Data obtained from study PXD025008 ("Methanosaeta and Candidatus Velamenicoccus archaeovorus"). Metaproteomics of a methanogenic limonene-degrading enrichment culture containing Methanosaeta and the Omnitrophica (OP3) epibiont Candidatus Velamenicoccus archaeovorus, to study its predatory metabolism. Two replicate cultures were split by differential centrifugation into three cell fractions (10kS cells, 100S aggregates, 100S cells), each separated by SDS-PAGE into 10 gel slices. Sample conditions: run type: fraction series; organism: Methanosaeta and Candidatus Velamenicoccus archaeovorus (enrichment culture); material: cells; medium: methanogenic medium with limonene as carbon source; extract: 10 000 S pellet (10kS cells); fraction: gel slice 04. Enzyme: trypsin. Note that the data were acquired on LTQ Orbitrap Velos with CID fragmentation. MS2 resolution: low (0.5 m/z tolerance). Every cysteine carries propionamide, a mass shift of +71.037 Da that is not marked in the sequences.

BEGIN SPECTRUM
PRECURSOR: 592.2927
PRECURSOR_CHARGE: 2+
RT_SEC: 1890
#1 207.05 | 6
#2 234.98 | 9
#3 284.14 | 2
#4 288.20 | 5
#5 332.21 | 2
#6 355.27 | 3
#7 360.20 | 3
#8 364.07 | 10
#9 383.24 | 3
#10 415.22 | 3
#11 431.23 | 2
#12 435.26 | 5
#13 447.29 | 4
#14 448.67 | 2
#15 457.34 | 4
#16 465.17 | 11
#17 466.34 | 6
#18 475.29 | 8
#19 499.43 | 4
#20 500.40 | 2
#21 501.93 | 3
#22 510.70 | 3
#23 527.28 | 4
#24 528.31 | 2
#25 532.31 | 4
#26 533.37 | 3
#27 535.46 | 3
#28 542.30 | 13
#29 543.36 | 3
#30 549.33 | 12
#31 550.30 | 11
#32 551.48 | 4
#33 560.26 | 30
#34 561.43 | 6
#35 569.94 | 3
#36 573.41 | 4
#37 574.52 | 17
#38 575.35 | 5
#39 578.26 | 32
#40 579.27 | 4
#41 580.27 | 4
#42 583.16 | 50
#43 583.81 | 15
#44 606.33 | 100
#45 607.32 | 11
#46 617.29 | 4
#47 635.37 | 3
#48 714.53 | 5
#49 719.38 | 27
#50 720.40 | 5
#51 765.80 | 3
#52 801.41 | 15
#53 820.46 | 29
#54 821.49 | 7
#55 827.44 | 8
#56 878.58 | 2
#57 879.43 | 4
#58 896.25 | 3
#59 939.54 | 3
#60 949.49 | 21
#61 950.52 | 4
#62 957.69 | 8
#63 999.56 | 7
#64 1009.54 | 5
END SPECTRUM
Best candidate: YAETLGNM(+15.99)LR (near certain, 99%)
Chemical formula: C50H82N14O17S; Explained intensity: 69%; Order not shown by the fragments: Y1-A2
Fragment annotation: 606.33 [y5]; 583.16 [parent-H2O++]; 578.26 [b5]; 560.26 [b5-H2O]; 820.46 [y7]; 719.38 [y6]; 949.49 [y8]; 549.33 [y4]; 465.17 [b4]; 607.32 [y5 13C]; 364.07 [b3]; 234.98 [b2]; 475.29 [y8++]; 821.49 [y7 13C]; 207.05 [a2]; 561.43 [b5-H2O 13C]; 720.40 [y6 13C]; 435.26 [y3]; 288.20 [y2]; 1009.54 [b9]; 879.43 [b8-NH3]; 617.29 [b6-H2O]; 950.52 [y8 13C]; 579.27 [b5 13C]; 447.29 [b4-H2O]; 532.31 [y4-NH3]; 360.20 [y6++]; 635.37 [b6]